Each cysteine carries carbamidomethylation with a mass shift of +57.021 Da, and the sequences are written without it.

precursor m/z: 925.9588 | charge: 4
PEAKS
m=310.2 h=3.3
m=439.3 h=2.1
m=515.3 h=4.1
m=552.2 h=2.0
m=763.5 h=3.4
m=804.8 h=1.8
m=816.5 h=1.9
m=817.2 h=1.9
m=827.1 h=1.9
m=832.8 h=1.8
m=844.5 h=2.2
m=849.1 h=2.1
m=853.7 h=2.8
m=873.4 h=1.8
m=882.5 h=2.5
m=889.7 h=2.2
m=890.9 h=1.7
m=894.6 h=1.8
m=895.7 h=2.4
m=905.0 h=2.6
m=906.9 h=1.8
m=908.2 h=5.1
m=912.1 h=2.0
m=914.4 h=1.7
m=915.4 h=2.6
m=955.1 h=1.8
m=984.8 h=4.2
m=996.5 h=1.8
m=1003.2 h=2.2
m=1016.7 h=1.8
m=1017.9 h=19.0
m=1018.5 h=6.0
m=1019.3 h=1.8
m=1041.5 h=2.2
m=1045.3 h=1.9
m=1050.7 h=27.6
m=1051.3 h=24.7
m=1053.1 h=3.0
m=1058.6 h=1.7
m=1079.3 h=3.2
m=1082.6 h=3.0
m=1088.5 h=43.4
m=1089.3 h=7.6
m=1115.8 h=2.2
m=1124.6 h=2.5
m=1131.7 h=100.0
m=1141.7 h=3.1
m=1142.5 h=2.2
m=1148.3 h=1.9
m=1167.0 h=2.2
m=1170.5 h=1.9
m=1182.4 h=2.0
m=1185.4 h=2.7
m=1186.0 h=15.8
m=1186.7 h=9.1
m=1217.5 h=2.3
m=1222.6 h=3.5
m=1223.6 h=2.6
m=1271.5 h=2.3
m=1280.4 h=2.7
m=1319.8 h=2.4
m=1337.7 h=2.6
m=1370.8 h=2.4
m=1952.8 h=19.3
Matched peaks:
310.2 → y2
853.7 → b23^3
1017.9 → b28^3
1045.3 → y9
1050.7 → b29^3
1051.3 → a9
1079.3 → b9
1088.5 → b30^3
1124.6 → y10-18
1186.0 → b32^3
1222.6 → b22^2
1280.4 → b11
1370.8 → y12
Best hit: VVFHTHKDDNSAISLSDTSYILDPSHAVVLEYQ (confidence 0.90)
Modified residues: none
Monoisotopic mass: 3699.8057 Da
Precursor error: +0.1 ppm
Matched intensity: 38%
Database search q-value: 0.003
Residues the ladder does not order: V1-D9, N10-S11, A12-I21, S25-V28

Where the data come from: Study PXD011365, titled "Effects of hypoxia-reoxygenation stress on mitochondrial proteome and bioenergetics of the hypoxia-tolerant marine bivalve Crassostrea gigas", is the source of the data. Species: Magallana gigas. Conditions of this sample: material: gill mitochondria; extract: phosphoprotein-enriched mitochondrial proteins. Proteins were cut into peptides with trypsin. Expect fragment mass errors of up to 0.5 m/z.